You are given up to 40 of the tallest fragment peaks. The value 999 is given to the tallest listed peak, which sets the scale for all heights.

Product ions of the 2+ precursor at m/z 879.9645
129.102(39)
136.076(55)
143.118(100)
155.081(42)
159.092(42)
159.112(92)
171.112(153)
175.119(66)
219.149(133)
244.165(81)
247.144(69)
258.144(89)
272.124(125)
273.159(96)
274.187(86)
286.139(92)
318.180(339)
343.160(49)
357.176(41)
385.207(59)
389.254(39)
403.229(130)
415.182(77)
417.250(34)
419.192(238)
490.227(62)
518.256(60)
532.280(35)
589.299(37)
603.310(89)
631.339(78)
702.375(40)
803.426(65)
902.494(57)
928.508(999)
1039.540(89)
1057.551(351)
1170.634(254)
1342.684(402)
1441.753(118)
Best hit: AVFVD[Carbamidomethyl]LEPTVIDEVR [0.90]
Mods: carbamidomethylation on D5 | Formula: C79H127N19O26 | Calculated monoisotopic mass: 1757.9200 Da | Precursor error: -3.1 ppm | Cleavages seen: 11 of 14 | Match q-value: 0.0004 | Measured neutral mass: 1757.914 Da
Peak labels: 928.508 -> y8+, 1342.684 -> y11+, 1057.551 -> y9+, 318.180 -> b3+, 1170.634 -> y10+, 419.192 -> int. FVD[Carbamidomethyl], 171.112 -> b2+, 219.149 -> int. VF-CO, 403.229 -> y3+, 272.124 -> int. VD[Carbamidomethyl], 1441.753 -> y12+, 143.118 -> a2+, 286.139 -> int. D[Carbamidomethyl]L, 1039.540 -> y9-H2O+, 258.144 -> int. D[Carbamidomethyl]L-CO, 274.187 -> y2+, 631.339 -> y5+, 415.182 -> int. D[Carbamidomethyl]LE, 247.144 -> int. VF, 175.119 -> y1+, 518.256 -> y4+, 385.207 -> int. VD[Carbamidomethyl]L, 702.375 -> b6+, 389.254 -> a4+, 589.299 -> b5+, 417.250 -> b4+

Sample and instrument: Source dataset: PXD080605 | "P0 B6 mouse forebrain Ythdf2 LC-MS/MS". Derived from Mus musculus. The study identifies proteins that interact with the m6A reader Ythdf2 in newborn (P0) mouse forebrain, and asks how m6A loss changes these interactions. Forebrain lysates from Mettl14 Nestin-Cre conditional knockout and wild-type mice were immunoprecipitated with an anti-Ythdf2 antibody or with control IgG, and the bound proteins were analysed by LC-MS/MS. Experimental condition: strain: C57BL/6; material: forebrain; time: postnatal day 0; genotype: Mettl14 conditional knockout (Nestin-Cre); treatment: Ythdf2 antibody pull-down; extract: co-immunoprecipitation, in-gel digest. Protein cleavage by trypsin. Tandem mass spectra were obtained on Q Exactive Plus by means of HCD fragmentation.